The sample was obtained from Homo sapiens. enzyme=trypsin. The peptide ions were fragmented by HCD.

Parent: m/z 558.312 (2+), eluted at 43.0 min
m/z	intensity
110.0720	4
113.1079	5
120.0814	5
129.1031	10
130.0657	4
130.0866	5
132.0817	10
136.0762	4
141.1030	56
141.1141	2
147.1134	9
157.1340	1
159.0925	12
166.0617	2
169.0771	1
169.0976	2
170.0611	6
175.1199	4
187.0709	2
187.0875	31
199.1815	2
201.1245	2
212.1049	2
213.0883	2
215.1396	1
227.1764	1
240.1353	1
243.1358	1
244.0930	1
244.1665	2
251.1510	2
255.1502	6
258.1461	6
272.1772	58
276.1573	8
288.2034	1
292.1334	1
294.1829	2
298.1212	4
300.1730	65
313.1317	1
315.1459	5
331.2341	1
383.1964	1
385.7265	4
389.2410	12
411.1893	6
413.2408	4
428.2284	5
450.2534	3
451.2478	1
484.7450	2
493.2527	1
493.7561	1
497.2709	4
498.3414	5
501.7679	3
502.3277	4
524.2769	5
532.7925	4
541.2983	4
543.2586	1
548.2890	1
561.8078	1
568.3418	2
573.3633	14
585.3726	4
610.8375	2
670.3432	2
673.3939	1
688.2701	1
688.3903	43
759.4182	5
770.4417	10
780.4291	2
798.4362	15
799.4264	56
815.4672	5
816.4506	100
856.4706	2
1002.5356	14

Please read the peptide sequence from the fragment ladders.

The precursor at m/z 558.312, charge 2+, has a neutral mass of 1114.609 Da.

y ions read from the C-terminal end; the starting point is water plus a proton (19.018):
y1 147.1134: +128.0956 = K
y2 276.1573: +129.0439 = E
y3 389.2410: +113.0837 = L/I
y4 502.3277: +113.0867 = L/I
y5 573.3633: +71.0356 = A
y6 688.3903: +115.0270 = perhaps D
y7 816.4506: +128.0603 = Q
y8 1002.5356: +186.0850 = W
Spacing between the final y ion and MH+: 113.08 = L/I

Stepping through the b ions from the N-terminus, beginning from a proton (1.007):
b2 300.1730: +299.1657 = a gap consistent with L/I + W
b3 428.2284: +128.0554 = Q
b4 543.2586: +115.0302 = perhaps D

These singly charged ions give only part of the sequence: LWQ{115.0302}ALLEK. Mass does not tell L from I, so L stands for either.

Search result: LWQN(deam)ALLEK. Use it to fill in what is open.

N(deam) accounts for the 115.0302 gap (calc. 115.027).
The peptide's calculated mass is 1114.602 Da.

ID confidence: secure
Explained peaks: 147.1134 y_1 +K, 276.1573 y_2 +E, 389.2410 y_3 +L, 502.3277 y_4 +L, 573.3633 y_5 +A, 688.3903 y_6 +N(deam), 816.4506 y_7 +Q, 1002.5356 y_8 +W, 501.7679 y_8^2, 300.1730 b_2 +LW, 428.2284 b_3 +Q, 543.2586 b_4 +N(deam), 129.1031 y_1-H2O, 130.0866 y_1-NH3, 258.1461 y_2-H2O, 798.4362 y_7-H2O, 799.4264 y_7-NH3, 493.2527 y_8-NH3^2, 272.1772 a_2, 187.0709 N(deam)A internal, 199.1815 LL-CO internal, 215.1396 LE-CO internal, 227.1764 LL internal, 243.1358 LE internal, 244.0930 QN(deam) internal, 315.1459 WQ internal, 413.2408 N(deam)ALL internal, 159.0925 Imm-W